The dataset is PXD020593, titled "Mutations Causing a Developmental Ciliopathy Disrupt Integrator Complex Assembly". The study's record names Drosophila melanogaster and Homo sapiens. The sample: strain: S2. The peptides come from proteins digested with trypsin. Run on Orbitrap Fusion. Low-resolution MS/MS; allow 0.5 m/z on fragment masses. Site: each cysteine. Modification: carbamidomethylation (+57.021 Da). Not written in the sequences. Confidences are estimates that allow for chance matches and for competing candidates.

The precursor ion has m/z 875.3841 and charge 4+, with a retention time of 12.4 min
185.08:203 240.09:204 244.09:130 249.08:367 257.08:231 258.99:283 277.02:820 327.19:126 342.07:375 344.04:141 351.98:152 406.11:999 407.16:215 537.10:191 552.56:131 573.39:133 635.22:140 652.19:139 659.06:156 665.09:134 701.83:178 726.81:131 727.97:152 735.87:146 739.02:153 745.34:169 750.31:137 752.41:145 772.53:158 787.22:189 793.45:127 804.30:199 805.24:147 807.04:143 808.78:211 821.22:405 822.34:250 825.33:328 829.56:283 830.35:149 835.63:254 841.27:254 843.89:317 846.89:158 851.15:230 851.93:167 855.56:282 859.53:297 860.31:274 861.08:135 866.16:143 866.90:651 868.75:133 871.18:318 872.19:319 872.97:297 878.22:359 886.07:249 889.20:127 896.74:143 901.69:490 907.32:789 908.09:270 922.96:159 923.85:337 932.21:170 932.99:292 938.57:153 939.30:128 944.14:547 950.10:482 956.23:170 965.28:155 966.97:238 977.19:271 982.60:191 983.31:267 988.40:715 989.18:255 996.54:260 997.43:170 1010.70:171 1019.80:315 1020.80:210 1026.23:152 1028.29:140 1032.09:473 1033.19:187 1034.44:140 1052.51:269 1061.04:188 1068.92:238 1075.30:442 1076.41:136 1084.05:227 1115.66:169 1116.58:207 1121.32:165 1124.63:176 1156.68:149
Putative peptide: M(ox)EEMDQSQQQQQQQQHQQQQHGEIM(ox)LSR
Match confidence: 98%
Modified residues: oxidation on M1 and oxidation on M25 | Precursor error: -1.0 ppm | Bonds covered: 10 of 27 | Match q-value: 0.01 | From protein: Box A-binding factor (srp, P52172) | Location: 1180-1207 | Neutral mass: 3497.507 Da
Peak labels: 249.08 [a2] | 258.99 [b2-H2O] | 277.02 [b2] | 406.11 [b3] | 407.16 [b3 M+1] | 537.10 [b4] | 635.22 [y5] | 652.19 [b5] | 804.30 [y7-NH3 or y13++] | 821.22 [y7] | 822.34 [y7 M+1] | 878.22 [y21+++] | 907.32 [y22+++] | 950.10 [y23+++] | 977.19 [b8-H2O] | 988.40 [y24+++] | 996.54 [y16++] | 1032.09 [y25+++] | 1124.63 [y18++]